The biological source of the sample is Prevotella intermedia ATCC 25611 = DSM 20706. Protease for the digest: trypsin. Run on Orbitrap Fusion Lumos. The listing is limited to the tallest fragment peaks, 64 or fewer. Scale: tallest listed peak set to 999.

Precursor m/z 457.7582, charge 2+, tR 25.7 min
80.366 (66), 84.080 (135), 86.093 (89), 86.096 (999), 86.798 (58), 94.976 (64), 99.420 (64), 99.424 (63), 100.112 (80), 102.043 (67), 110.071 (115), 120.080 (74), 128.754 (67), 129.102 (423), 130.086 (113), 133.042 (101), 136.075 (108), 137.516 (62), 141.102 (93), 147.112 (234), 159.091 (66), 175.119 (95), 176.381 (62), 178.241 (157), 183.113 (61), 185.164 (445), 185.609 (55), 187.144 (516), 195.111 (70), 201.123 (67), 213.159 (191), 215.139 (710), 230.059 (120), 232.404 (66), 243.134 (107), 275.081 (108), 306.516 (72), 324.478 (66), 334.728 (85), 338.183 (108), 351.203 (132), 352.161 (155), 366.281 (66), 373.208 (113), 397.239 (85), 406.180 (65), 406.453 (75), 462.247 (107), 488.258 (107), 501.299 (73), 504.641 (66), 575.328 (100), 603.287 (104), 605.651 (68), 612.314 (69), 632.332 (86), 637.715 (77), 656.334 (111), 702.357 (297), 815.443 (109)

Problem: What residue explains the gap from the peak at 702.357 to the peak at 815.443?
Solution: The match is leucine or isoleucine (L/I): gap 113.086, residue mass 113.084.

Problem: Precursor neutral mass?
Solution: 913.502 Da, from (m/z − 1.00728) × 2.

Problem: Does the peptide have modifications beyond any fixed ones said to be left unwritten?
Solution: No modifications to list.

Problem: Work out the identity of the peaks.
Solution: K-NH3 immonium (84.080), L/I immonium (86.096), H immonium (110.071), F immonium (120.080), y(1)-H2O (129.102), y(1)-NH3 (130.086), y(1) (147.112), a(2) (185.164), b(2) (213.159), y(3) (351.203), internal-VDH (352.161), y(4) (488.258), y(5) (603.287), y(6) (702.357), y(7) (815.443)

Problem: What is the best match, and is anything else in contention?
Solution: VLVDHFGK
Probability: 99%

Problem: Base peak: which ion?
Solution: The signal at m/z 86.096 corresponds to L/I immonium, namely the immonium ion of leucine or isoleucine.

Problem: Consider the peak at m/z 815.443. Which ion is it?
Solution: The peak at m/z 815.443 is the ion y(7), which here means the last 7 residues (LVDHFGK), charge 1+.